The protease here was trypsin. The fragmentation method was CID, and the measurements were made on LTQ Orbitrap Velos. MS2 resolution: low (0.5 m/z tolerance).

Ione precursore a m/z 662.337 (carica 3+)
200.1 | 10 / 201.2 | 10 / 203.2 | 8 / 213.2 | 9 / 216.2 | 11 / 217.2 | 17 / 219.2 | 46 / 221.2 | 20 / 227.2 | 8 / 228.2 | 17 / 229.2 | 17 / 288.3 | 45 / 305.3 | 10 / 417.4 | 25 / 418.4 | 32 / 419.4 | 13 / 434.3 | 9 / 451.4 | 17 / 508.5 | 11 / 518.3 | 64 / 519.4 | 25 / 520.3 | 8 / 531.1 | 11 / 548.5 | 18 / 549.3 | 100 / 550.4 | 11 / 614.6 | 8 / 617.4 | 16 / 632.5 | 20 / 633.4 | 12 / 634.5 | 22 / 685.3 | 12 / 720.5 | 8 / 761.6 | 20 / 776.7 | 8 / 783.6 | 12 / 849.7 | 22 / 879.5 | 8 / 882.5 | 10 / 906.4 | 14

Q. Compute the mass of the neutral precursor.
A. 1983.989 Da, calculated as (m/z − 1.00728) × 3.

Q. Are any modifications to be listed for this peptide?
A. Yes. Modification entry: an iTRAQ 8-plex tag on the N-terminus and oxidation on M9.

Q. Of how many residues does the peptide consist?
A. The peptide has 14 residues.

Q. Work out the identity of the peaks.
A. 288.3 -> y2 +IR | 417.4 -> y3 +E | 518.3 -> y4 +T | 617.4 -> y5 +V | 879.5 -> y7 +DM[+15.9949] | 418.4 -> b1 +[+304.2054]-I | 632.5 -> b3 +TL | 761.6 -> b4 +E | 849.7 -> b12++ | 614.6 -> b3-H2O

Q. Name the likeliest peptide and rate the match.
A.
- [+304.2054]-ITLETDEDM[+15.9949]VTEIR: 0.99